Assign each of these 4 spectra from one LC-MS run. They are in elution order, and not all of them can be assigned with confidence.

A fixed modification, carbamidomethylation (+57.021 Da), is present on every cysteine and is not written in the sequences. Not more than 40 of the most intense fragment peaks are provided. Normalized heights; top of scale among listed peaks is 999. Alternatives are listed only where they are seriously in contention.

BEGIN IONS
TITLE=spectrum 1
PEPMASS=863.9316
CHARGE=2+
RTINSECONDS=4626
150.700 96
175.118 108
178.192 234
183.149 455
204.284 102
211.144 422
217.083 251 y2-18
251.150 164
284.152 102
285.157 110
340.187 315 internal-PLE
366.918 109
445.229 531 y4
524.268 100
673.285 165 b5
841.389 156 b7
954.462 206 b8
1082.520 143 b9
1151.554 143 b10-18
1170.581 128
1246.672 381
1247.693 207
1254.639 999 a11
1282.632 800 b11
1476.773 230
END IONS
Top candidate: MCRPQPALQSLPLES
Reliability: 0.90
Chemical formula: C73H123N21O23S2; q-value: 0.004; Protein: Semaphorin-3B (SEMA3B, Q13214); Cleavage: one end was not made by the enzyme; Residues the ladder does not order: M1-Q5, P6-A7, S10-L11, P12-S15

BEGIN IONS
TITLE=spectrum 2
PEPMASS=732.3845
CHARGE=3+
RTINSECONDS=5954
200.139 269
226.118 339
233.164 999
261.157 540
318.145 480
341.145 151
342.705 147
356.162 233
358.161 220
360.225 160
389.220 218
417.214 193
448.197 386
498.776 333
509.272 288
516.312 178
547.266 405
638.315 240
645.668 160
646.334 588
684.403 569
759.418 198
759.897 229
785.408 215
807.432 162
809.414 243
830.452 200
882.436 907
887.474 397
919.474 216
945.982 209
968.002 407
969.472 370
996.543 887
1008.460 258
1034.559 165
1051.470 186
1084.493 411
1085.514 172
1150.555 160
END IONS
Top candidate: not identified

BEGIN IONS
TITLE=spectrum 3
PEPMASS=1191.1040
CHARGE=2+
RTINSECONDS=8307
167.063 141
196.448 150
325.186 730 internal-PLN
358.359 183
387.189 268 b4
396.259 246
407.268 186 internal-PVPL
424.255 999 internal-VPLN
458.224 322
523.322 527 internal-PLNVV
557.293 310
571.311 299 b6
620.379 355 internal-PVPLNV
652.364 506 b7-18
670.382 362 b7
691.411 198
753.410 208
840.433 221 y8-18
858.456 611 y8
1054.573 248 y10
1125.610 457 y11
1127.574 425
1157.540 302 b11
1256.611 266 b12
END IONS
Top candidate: LSDALAVEDDQVAPVPLNVVETS
Reliability: 0.90
Chemical formula: C103H169N25O39; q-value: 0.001; Protein: Kinectin (KTN1, Q86UP2); Cleavage: one end was not made by the enzyme; Residues the ladder does not order: L1-A4, L5-A6, E8-Q11, P14-V15, P16-S23

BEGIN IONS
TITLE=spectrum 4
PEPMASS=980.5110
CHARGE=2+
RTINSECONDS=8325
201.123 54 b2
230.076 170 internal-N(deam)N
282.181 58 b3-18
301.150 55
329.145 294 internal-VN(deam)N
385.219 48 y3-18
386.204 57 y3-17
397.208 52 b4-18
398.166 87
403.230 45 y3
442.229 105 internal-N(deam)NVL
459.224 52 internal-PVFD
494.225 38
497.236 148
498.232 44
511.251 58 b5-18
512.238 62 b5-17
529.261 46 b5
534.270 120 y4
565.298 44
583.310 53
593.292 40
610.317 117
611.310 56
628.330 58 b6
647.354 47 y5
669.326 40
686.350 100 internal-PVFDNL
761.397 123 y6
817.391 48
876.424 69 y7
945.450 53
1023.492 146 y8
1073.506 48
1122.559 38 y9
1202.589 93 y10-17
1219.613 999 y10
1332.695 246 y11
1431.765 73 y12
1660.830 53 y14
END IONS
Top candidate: ISVN(deam)NVLPVFDNLMQQK
Reliability: 0.60
Other candidates: ISVNN(deam)VLPVFDNLMQQK (prob. 0.40)
Protein: Cathepsin D (CTSD, P07339)

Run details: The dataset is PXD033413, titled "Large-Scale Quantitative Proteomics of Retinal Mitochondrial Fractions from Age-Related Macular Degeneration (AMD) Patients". Sample: Homo sapiens. Recorded for this sample: material: retinal pigment epithelium, organelle-enriched fraction; clinical group: early AMD (Minnesota Grading System stage 2). Digestion of the proteins employed trypsin. Spectra from Orbitrap Fusion Lumos.